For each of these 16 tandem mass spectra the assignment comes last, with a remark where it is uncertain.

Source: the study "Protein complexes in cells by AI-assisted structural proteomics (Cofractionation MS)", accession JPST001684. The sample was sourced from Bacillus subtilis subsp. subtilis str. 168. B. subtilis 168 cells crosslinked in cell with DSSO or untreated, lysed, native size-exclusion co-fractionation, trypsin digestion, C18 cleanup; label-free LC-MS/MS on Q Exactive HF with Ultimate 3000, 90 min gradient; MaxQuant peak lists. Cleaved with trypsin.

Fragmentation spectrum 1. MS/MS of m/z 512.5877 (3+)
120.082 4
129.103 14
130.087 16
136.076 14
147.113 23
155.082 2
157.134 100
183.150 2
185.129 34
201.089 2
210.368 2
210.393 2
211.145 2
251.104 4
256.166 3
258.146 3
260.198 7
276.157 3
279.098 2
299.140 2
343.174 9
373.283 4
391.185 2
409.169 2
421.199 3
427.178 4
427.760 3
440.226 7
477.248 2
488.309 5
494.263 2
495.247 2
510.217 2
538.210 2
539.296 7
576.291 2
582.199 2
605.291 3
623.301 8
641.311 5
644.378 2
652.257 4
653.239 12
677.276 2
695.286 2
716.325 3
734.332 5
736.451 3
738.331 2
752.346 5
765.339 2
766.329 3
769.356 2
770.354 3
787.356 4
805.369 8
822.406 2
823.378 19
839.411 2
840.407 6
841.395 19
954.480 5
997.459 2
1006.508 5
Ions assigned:
  147.113 y(1) +K
  276.157 y(2) +E
  391.185 y(3) +D
  997.459 y(9)
  343.174 b(3) +RGE
  440.226 b(4) +P
  539.296 b(5) +V
  129.103 y(1)-H2O
  130.087 y(1)-NH3
  258.146 y(2)-H2O
  120.082 Imm-F
Putative peptide: RGEPVPGSFAFDEK
Probability correct: 0.90
Calculated monoisotopic mass: 1534.7416 Da | Share of listed intensity explained: 20% | Bond coverage: 6 of 13 | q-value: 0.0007 | Source protein: ATP-dependent helicase/nuclease subunit A (addA, P23478) | Precursor neutral mass: 1534.741 Da

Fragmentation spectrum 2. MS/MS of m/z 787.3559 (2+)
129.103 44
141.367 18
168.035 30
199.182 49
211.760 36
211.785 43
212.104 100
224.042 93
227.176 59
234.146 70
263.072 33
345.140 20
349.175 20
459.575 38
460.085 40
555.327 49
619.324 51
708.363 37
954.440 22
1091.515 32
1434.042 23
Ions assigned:
  619.324 y(5)
  954.440 y(8) +GYD
  227.176 b(2) +IL
  555.327 y(5)-CH4SO
  199.182 a(2)
Putative peptide: ILMDM(ox)GYDPM(ox)VTR
Probability correct: 0.80
Other contenders: ILM(ox)DMGYDPM(ox)VTR (prob. 0.10)
Precursor neutral mass: 1572.697 Da

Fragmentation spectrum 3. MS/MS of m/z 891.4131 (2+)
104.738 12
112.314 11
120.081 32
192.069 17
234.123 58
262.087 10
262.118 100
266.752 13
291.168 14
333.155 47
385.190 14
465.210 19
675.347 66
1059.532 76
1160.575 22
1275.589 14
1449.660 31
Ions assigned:
  291.168 y(3) +GSK
  465.210 y(4) +C[+71.0371]
  675.347 y(6) +PL
  1059.532 y(9) +PLC[+71.0371]
  1160.575 y(10) +T
  1275.589 y(11) +D
  1449.660 y(13) +SS
  262.118 b(2) +NF
  333.155 b(3) +A
  234.123 a(2)
  385.190 int. PLC[+71.0371]
  120.081 Imm-F
Putative peptide: NFASSDTPLC[+71.0371]PLC[+71.0371]GSK
Probability correct: 0.90
Source protein: Uncharacterized protein YdjO (ydjO, O34759) | Precursor neutral mass: 1780.812 Da

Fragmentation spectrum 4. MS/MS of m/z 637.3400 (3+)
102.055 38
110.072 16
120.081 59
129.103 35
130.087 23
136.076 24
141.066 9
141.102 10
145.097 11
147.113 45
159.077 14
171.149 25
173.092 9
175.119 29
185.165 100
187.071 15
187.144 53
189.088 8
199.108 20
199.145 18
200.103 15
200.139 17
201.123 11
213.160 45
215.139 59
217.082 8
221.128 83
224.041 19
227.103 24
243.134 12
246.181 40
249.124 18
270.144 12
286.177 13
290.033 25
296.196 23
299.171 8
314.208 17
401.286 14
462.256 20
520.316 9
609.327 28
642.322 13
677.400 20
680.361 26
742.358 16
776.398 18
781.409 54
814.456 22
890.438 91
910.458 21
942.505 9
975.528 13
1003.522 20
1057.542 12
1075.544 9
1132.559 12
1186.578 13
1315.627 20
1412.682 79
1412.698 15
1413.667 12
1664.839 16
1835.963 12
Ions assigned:
  175.119 y(1) +R
  401.286 y(3) +LI
  677.400 y(5) +FE
  814.456 y(6) +H
  942.505 y(7) +Q
  1057.542 y(8) +D
  1186.578 y(9) +E
  1315.627 y(10) +E
  1412.682 y(11) +P
  742.358 y(12)(2+) +A
  213.160 b(2) +IV
  314.208 b(3) +T
  890.438 y(15)-NH3(2+)
  296.196 b(3)-H2O
  185.165 a(2)
  286.177 int. TLA
  102.055 Imm-E
  110.072 Imm-H
  120.081 Imm-F
Putative peptide: IVTLAPEEDQHFELIR
Probability correct: 0.99
Calculated monoisotopic mass: 1908.9945 Da | Share of listed intensity explained: 40% | Bond coverage: 12 of 15 | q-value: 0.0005 | Source protein: N-acetylglucosamine-6-phosphate deacetylase (nagA, O34450) | Precursor neutral mass: 1908.998 Da

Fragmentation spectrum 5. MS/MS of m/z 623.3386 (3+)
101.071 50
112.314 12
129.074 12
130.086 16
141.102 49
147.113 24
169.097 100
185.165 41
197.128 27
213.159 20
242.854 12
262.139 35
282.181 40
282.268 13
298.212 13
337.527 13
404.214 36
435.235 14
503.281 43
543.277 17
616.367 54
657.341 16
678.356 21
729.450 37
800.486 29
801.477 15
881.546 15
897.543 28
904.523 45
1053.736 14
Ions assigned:
  147.113 y(1) +K
  262.139 y(2) +D
  404.214 y(4) +AA
  503.281 y(5) +V
  616.367 y(6) +I
  729.450 y(7) +I
  800.486 y(8) +A
  897.543 y(9) +P
  543.277 b(5)
  130.086 y(1)-NH3
  197.128 b(2)-H2O
  141.102 int. AP-CO
  169.097 int. AP
  185.165 int. IV-CO
  213.159 int. IV
  282.181 int. PAI
  298.212 int. AII
  101.071 Imm-Q
Putative peptide: LTAQEIEDAPAIIVAADK
Probability correct: 0.99
Calculated monoisotopic mass: 1866.9939 Da | Share of listed intensity explained: 76% | Bond coverage: 9 of 17 | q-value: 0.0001 | Source protein: PTS system fructose-specific EIIABC component (fruA, P71012) | Precursor neutral mass: 1866.994 Da

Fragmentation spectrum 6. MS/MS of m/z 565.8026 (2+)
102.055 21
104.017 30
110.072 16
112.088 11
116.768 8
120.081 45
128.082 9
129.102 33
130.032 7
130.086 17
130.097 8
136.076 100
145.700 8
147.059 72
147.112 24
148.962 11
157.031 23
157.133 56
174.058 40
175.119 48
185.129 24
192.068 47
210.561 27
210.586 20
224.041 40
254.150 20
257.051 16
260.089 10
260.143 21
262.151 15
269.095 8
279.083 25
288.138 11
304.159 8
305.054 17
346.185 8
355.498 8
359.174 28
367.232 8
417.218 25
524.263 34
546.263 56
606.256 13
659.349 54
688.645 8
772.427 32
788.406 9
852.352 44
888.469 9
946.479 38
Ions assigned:
  175.119 y(1) +R
  346.185 y(3) +NG
  417.218 y(4) +A
  546.263 y(5) +E
  659.349 y(6) +I
  772.427 y(7) +L
  946.479 y(8) +C[+71.0371]
  185.129 b(2) +AL
  359.174 b(3) +C[+71.0371]
  157.133 a(2)
  102.055 Imm-E
  112.088 Imm-R-NH3
Putative peptide: ALC[+71.0371]LIEANGR
Probability correct: 0.90
Source protein: Spore coat protein O (cotO, O31622) | Precursor neutral mass: 1129.591 Da

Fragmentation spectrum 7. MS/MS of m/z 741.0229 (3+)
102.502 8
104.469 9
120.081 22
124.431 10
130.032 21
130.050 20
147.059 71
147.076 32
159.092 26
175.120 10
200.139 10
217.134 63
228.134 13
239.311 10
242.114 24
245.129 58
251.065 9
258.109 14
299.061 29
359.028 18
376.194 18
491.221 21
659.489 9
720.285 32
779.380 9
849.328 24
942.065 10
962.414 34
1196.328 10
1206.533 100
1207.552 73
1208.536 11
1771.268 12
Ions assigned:
  175.120 y(1) +R
  376.194 y(3) +SN
  491.221 y(4) +D
  720.285 y(6) +ND
  849.328 y(7) +E
  962.414 y(8) +L
  1206.533 y(10) +PF
  228.134 b(2) +QV
  200.139 a(2)
  120.081 Imm-F
Putative peptide: QVVSAATAC[+71.0371]IPFLENDDSNR
Probability correct: 0.90
Source protein: DNA-directed RNA polymerase subunit beta (rpoB, P37870) | Precursor neutral mass: 2220.047 Da

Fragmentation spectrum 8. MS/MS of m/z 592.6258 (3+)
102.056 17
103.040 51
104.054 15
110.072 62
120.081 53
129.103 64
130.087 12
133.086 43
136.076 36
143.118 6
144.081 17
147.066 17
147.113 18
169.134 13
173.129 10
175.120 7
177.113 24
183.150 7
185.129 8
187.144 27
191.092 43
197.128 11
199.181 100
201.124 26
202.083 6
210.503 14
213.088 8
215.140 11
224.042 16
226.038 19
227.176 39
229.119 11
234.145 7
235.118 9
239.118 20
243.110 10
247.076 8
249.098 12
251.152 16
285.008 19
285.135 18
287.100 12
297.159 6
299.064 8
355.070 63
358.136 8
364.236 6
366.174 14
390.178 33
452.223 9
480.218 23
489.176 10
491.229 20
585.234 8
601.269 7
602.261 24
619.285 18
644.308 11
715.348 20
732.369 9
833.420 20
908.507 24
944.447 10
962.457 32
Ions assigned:
  390.178 y(3) +HFS
  491.229 y(4) +T
  619.285 y(5) +Q
  732.369 y(6) +I
  833.420 y(7) +T
  962.457 y(8) +E
  227.176 b(2) +LI
  644.308 b(6)
  715.348 b(7) +A
  601.269 y(5)-H2O
  602.261 y(5)-NH3
  944.447 y(8)-H2O
  199.181 a(2)
  243.110 int. GNA
  287.100 int. DGN
  358.136 int. DGNA
  102.056 Imm-E
  104.054 Imm-M
  110.072 Imm-H
  120.081 Imm-F
Putative peptide: LIMDGNAVETIQTHFS
Probability correct: 0.99
Calculated monoisotopic mass: 1774.8560 Da | Share of listed intensity explained: 39% | Bond coverage: 9 of 15 | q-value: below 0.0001 | Source protein: Adapter protein MecA 2 (mecB, P50734) | Precursor neutral mass: 1774.856 Da

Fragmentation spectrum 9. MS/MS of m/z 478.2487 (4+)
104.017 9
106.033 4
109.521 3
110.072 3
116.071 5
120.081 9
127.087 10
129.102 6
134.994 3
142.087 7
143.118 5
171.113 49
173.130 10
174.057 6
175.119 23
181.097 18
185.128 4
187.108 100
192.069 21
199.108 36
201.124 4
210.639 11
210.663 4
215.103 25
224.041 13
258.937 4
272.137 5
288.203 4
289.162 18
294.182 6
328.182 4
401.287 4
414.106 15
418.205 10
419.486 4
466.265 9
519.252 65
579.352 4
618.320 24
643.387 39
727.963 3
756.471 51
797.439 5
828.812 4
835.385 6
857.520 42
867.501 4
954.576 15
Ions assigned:
  175.119 y(1) +R
  289.162 y(2) +N
  418.205 y(3) +E
  519.252 y(4) +T
  618.320 y(5) +V
  215.103 b(2) +DV
  272.137 y(2)-NH3
  187.108 a(2)
  110.072 Imm-H
Putative peptide: DVLGTHVNQAGSLVTENR
Probability correct: 0.90
Calculated monoisotopic mass: 1908.9654 Da | Share of listed intensity explained: 37% | Bond coverage: 6 of 17 | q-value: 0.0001 | Source protein: Alanine--tRNA ligase (alaS, O34526) | Precursor neutral mass: 1908.966 Da

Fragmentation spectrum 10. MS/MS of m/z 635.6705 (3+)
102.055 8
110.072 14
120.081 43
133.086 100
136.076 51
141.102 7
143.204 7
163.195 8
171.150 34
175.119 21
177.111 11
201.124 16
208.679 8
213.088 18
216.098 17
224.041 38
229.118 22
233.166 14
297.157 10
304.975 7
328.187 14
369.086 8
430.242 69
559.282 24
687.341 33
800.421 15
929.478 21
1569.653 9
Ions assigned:
  175.119 y(1) +R
  430.242 y(4) +PAS
  559.282 y(5) +E
  687.341 y(6) +Q
  800.421 y(7) +L
  929.478 y(8) +E
  171.150 a(2)
  201.124 int. LS
  229.118 int. DL
  328.187 int. VDL
  102.055 Imm-E
  136.076 Imm-Y
Putative peptide: VVDLLSSYVELQEPASR
Probability correct: 0.90
Calculated monoisotopic mass: 1903.9891 Da | Share of listed intensity explained: 51% | Bond coverage: 6 of 16 | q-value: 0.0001 | Source protein: Bifunctional cytochrome P450/NADPH--P450 reductase 2 (cypB, O08336) | Precursor neutral mass: 1903.990 Da

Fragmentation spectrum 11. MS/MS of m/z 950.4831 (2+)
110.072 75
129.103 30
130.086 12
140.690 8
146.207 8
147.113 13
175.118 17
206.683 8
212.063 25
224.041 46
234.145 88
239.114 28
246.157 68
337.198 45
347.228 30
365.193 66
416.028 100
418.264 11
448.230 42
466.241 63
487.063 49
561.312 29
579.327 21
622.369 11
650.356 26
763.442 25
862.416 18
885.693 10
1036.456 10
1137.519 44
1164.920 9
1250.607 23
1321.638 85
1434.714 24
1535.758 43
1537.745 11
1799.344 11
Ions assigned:
  147.113 y(1) +K
  234.145 y(2) +S
  347.228 y(3) +I
  418.264 y(4) +A
  862.416 y(8)
  1036.456 y(9) +C[+71.0371]
  1137.519 y(10) +T
  1250.607 y(11) +L
  1321.638 y(12) +A
  1434.714 y(13) +I
  1535.758 y(14) +T
  365.193 b(4)
  466.241 b(5) +T
  579.327 b(6) +I
  650.356 b(7) +A
  763.442 b(8) +L
  130.086 y(1)-NH3
  448.230 b(5)-H2O
  561.312 b(6)-H2O
  129.103 a(2)
  337.198 a(4)
  622.369 a(7)
  239.114 int. HT
  110.072 Imm-H
Putative peptide: VGAHTIALTC[+71.0371]NENSAISK
Probability correct: 0.90
Source protein: N-acetylmuramic acid 6-phosphate etherase (murQ, Q45582) | Precursor neutral mass: 1898.952 Da

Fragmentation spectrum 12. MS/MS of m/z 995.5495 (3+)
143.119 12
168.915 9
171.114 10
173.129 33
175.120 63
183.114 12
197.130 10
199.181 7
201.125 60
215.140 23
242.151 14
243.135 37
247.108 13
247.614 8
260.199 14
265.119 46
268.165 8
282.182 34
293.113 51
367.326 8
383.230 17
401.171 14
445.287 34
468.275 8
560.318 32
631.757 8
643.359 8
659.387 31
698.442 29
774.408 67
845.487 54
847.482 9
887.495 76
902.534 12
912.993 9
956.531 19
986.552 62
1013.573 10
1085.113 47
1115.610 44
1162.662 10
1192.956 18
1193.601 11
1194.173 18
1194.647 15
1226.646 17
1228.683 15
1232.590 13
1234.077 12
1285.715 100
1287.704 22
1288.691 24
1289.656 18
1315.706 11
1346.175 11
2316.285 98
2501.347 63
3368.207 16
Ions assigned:
  175.120 y(1) +R
  468.275 y(3) +RH
  956.531 y(16)(2+)
  1085.113 y(19)(2+) +GSL
  2316.285 y(20) +F
  1194.173 y(21)(2+) +A
  2501.347 y(22) +N
  243.135 b(2) +EL
  215.140 a(2)
Putative peptide: ELIQNAFGSLSQSVLNTIFLLIDRHR
Probability correct: 0.90
Calculated monoisotopic mass: 2983.6243 Da | Share of listed intensity explained: 24% | Bond coverage: 8 of 25 | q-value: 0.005 | Source protein: ATP synthase subunit delta (atpH, P37811) | Precursor neutral mass: 2983.627 Da

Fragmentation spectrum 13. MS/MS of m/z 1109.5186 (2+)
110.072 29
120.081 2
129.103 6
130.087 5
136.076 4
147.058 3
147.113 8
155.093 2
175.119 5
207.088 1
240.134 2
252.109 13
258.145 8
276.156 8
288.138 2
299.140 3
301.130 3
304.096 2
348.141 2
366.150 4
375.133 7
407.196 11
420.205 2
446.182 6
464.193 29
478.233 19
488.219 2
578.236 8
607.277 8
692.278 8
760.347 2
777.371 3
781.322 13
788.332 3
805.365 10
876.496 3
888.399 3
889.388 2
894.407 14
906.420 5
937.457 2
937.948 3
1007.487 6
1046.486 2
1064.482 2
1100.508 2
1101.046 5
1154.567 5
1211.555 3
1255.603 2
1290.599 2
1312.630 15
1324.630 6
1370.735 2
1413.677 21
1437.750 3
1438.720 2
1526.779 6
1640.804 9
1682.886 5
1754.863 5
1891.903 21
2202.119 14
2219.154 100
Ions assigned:
  147.113 y(1) +K
  276.156 y(2) +E
  407.196 y(3) +M
  478.233 y(4) +A
  607.277 y(5) +E
  781.322 y(6) +C[+71.0371]
  894.407 y(7) +L
  1007.487 y(8) +I
  1154.567 y(9) +F
  1255.603 y(10) +T
  1312.630 y(11) +G
  1413.677 y(12) +T
  1640.804 y(14) +NL
  1891.903 y(16) +HN
  464.193 b(3) +YYH
  578.236 b(4) +N
  692.278 b(5) +N
  805.365 b(6) +L
  906.420 b(7) +T
  1064.482 b(9) +GT
  1211.555 b(10) +F
  1324.630 b(11) +I
  129.103 y(1)-H2O
  130.087 y(1)-NH3
  258.145 y(2)-H2O
  937.457 y(16)-H2O(2+)
  937.948 y(16)-NH3(2+)
  446.182 b(3)-H2O
  788.332 b(6)-NH3
  888.399 b(7)-H2O
  889.388 b(7)-NH3
  299.140 a(2)
  777.371 a(6)
  1100.508 precursor-H2O(2+)
  252.109 int. HN
  288.138 int. LC[+71.0371]
  301.130 int. YH
  304.096 int. C[+71.0371]E
  366.150 int. HNN
  375.133 int. C[+71.0371]EA
  488.219 int. LC[+71.0371]EA
  110.072 Imm-H
  120.081 Imm-F
  136.076 Imm-Y
Putative peptide: YYHNNLTGTFILC[+71.0371]EAMEK
Probability correct: 0.90
Source protein: UDP-glucose 4-epimerase (galE, P55180) | Precursor neutral mass: 2217.023 Da

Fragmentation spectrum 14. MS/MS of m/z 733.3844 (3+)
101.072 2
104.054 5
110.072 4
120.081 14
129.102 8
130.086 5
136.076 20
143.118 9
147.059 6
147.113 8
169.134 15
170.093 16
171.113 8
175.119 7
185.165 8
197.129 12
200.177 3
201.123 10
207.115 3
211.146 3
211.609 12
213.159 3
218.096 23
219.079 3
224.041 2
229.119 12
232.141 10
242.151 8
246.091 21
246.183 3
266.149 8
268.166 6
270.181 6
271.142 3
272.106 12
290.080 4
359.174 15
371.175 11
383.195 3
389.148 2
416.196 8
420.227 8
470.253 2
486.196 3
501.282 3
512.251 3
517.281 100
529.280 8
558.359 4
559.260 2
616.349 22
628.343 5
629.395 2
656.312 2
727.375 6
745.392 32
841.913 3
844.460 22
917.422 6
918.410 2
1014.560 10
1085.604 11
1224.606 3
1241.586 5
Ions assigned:
  147.113 y(1) +K
  246.183 y(2) +V
  420.227 y(3) +C[+71.0371]
  517.281 y(4) +P
  616.349 y(5) +V
  745.392 y(6) +E
  844.460 y(7) +V
  1014.560 y(9) +GL
  1085.604 y(10) +A
  246.091 b(2) +NM
  359.174 b(3) +L
  416.196 b(4) +G
  529.280 b(5) +L
  628.343 b(6) +V
  917.422 b(8) +C[+71.0371]D
  129.102 y(1)-H2O
  130.086 y(1)-NH3
  512.251 b(5)-NH3
  218.096 a(2)
  501.282 a(5)
  727.375 precursor-H2O(3+)
  143.118 int. LG-CO
  169.134 int. PV-CO
  171.113 int. LG
  185.165 int. LV-CO
  197.129 int. PV
  201.123 int. VE-CO
  213.159 int. LV
  229.119 int. VE
  242.151 int. AGL
  268.166 int. PVA
  270.181 int. GLV
  272.106 int. PC[+71.0371]
  290.080 int. C[+71.0371]D
  371.175 int. VPC[+71.0371]
  383.195 int. DPVA
  389.148 int. VC[+71.0371]D
  104.054 Imm-M
Putative peptide: NMLGLVC[+71.0371]DPVAGLVEVPC[+71.0371]VK
Probability correct: 0.90
Source protein: Probable L-serine dehydratase, alpha chain (sdaAA, O34607) | Precursor neutral mass: 2197.131 Da

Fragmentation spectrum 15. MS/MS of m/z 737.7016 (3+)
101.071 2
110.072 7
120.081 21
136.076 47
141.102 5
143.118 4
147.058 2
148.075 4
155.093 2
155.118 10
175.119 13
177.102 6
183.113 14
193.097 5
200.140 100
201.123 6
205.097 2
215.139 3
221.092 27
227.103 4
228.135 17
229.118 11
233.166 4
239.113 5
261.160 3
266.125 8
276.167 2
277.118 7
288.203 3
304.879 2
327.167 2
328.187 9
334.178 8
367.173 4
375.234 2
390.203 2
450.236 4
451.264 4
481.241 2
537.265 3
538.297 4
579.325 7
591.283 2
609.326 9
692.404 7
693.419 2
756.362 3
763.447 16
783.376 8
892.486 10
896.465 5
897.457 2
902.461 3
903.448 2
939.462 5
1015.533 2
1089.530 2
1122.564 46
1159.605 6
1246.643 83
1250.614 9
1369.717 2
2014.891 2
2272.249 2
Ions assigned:
  175.119 y(1) +R
  276.167 y(2) +T
  375.234 y(3) +V
  538.297 y(4) +Y
  609.326 y(5) +A
  783.376 y(6) +C[+71.0371]
  896.465 y(7) +L
  1122.564 y(9) +PE
  1250.614 y(10) +Q
  939.462 y(15)(2+)
  221.092 b(2) +YG
  334.178 b(3) +L
  481.241 b(4) +F
  1089.530 b(9)
  193.097 a(2)
  367.173 int. THQ
  390.203 int. LFE
  101.071 Imm-Q
  110.072 Imm-H
  120.081 Imm-F
  136.076 Imm-Y
Putative peptide: YGLFEITHQPELC[+71.0371]AYVTR
Probability correct: 0.90
Source protein: Uroporphyrinogen decarboxylase (hemE, P32395) | Precursor neutral mass: 2210.083 Da

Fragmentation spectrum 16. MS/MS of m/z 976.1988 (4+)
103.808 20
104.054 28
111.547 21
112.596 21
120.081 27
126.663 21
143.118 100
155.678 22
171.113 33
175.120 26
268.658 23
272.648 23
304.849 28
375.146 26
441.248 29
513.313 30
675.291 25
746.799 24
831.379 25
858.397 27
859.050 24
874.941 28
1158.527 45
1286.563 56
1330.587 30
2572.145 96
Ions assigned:
  175.120 y(1) +R
  1158.527 y(9)
  874.941 y(14)(2+)
  2572.145 y(21)
  1286.563 y(21)(2+)
  171.113 b(2) +GL
  143.118 a(2)
  104.054 Imm-M
  120.081 Imm-F
Putative peptide: GLSTADVSPNGIMSPFDESM(ox)TSLNLYHNGIDFYHR
Probability correct: 0.55
Other contenders: other (prob. 0.45)
Precursor neutral mass: 3900.766 Da